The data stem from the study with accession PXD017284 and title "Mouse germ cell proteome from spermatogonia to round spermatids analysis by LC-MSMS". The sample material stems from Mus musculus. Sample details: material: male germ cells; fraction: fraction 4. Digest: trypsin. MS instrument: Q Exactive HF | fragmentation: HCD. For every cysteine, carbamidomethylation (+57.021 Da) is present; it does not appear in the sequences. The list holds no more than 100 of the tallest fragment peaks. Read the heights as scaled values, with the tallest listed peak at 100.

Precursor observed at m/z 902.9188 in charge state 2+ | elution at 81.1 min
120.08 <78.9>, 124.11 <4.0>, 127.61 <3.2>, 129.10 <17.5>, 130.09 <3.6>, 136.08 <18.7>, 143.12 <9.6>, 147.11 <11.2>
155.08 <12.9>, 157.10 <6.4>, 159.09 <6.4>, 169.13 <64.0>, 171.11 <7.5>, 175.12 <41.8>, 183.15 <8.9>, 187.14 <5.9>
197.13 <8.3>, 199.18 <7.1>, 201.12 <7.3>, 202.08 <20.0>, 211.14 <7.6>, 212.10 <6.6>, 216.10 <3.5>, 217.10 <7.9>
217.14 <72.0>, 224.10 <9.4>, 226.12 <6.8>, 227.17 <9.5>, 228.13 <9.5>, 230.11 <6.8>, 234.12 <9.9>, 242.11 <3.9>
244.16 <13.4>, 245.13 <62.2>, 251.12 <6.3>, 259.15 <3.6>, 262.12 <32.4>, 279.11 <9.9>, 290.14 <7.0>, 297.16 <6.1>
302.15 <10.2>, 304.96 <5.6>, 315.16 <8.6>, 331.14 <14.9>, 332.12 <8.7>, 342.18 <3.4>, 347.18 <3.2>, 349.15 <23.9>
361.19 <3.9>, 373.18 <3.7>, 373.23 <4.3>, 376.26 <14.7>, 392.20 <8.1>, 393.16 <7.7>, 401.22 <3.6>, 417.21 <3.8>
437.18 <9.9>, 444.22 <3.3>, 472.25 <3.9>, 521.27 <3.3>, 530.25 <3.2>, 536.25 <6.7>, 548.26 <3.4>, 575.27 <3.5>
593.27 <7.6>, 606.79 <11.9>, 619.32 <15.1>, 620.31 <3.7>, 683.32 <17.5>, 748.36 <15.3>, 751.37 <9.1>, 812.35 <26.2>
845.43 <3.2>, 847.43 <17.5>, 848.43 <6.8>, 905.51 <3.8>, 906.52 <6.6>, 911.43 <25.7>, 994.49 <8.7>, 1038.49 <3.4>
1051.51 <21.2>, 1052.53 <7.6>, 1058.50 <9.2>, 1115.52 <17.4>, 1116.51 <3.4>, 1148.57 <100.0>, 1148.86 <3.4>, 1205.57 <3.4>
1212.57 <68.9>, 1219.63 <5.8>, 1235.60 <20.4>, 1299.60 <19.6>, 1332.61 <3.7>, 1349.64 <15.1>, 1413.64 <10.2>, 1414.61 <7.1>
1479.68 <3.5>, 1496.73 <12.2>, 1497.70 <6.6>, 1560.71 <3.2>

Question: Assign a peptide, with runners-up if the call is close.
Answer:
  LMFNSPGFVEFVM(ox)DR (confidence 99%)

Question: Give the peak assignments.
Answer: 120.08 = immonium F, 175.12 = y1, 217.14 = a2, 224.10 = int(SPG-H2O), 242.11 = int(SPG), 245.13 = b2, 290.14 = y2, 302.15 = int(PGF), 331.14 = int(FNS-H2O), 349.15 = int(FNS), 392.20 = b3, 393.16 = int(MFN), 401.22 = int(PGFV), 437.18 = y3, 472.25 = y4-CH4SO, 536.25 = y4, 575.27 = b5-H2O, 593.27 = b5, 606.79 = y10(2+), 619.32 = y5-CH4SO, 683.32 = y5, 748.36 = y6-CH4SO, 812.35 = y6, 911.43 = y7, 994.49 = y8-CH4SO, 1051.51 = y9-CH4SO, 1058.50 = y8, 1115.52 = y9, 1148.57 = y10-CH4SO, 1212.57 = y10, 1235.60 = y11-CH4SO, 1299.60 = y11, 1349.64 = y12-CH4SO, 1413.64 = y12, 1560.71 = y13

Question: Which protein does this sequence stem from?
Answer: 26S proteasome non-ATPase regulatory subunit 5 (Psmd5, Q8BJY1), residues 430 to 444.

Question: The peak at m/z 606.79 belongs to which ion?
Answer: The peak at m/z 606.79 is y10(2+): the last 10 residues (PGFVEFVMDR), charge 2+.

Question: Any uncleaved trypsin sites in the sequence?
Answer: Zero.